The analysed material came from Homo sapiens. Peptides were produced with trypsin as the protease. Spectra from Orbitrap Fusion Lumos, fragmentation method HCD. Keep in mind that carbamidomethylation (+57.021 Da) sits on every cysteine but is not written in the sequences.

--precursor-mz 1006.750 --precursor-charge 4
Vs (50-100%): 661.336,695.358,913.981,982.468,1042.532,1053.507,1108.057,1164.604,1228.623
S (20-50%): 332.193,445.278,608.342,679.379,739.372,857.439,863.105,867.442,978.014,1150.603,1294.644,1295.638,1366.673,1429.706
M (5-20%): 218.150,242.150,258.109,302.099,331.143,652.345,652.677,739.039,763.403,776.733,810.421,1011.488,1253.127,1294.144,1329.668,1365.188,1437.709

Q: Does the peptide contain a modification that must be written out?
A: No, none.

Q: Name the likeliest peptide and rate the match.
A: SLRPEAENNPGRPPPTLQEMIQMAAEIADGMAYLNAK
Certainty: 0.99
Other contenders: -

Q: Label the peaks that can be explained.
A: y2+ (218.150) | int(LQ) (242.150) | int(QE) (258.109) | int(QMA) (331.143) | y3+ (332.193) | y4+ (445.278) | y5+ (608.342) | b18+++ (652.345) | b18+++ isotope (652.677) | b12++ (661.336) | y6+ (679.379) | b19+++ (695.358) | b20+++ (739.039) | b20+++ isotope (739.372) | b21+++ (776.733) | y7+ (810.421) | b16++ (857.439) | b23+++ (863.105) | y8+ (867.442) | b17++ (913.981) | b18++ (978.014) | y9+ (982.468) | b9+ (1011.488) | b19++ (1042.532) | y10+ (1053.507) | b20++ (1108.057) | b21++ (1164.604) | b22++ (1228.623) | b23++ (1294.144) | y24-H2O++ (1294.644) | y12+ (1295.638) | b24++ (1329.668) | b25++ (1365.188) | y13+ (1366.673) | b26++ (1429.706) | y14+ (1437.709)

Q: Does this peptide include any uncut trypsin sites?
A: None were missed.

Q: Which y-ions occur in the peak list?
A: y2, y3, y4, y5, y6, y7, y8, y9, y10, y12, y13 and y14.

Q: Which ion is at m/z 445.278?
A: The ion at m/z 445.278 is y4+, corresponding to the last 4 residues (LNAK), charge 1+.

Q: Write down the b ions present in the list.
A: b9, b12, b16, b17, b18, b19, b20, b21, b22, b23, b24, b25 and b26.